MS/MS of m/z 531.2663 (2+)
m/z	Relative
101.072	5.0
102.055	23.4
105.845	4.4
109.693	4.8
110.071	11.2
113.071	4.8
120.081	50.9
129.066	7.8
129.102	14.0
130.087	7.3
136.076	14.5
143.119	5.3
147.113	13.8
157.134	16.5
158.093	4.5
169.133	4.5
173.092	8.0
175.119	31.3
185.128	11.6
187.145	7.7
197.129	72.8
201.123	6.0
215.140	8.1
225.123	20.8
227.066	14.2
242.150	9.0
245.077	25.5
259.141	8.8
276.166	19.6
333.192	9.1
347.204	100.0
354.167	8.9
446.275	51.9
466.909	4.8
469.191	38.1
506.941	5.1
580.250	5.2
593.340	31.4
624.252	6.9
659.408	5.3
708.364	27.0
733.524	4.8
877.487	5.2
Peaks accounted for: 175.119 = y1+, 276.166 = y2+, 347.204 = y3+, 446.275 = y4+, 593.340 = y5+, 708.364 = y6+, 225.123 = b2+, 354.167 = b3+, 469.191 = b4+, 158.093 = y1-NH3+, 259.141 = y2-NH3+, 197.129 = a2+, 173.092 = int AT, 227.066 = int ED-H2O, 245.077 = int ED, 101.072 = Q immonium, 102.055 = E immonium, 120.081 = F immonium
Top hit: [-17.0265]-QIEDFVATR - 99%
Chemical formula: C47H72N12O16 | Theoretical neutral mass: 1060.5189 Da | Backbone bonds with an ion: 7 of 8 | From protein: Flagellar protein FliT (fliT, P39740) | Protein positions: 30-38 | Species: Bacillus subtilis | Observed mass: 1060.518 Da

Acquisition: The sample material stems from Bacillus subtilis subsp. subtilis str. 168. Sample details: strain: 168. Digestion enzyme: trypsin. Instrument used: Q Exactive.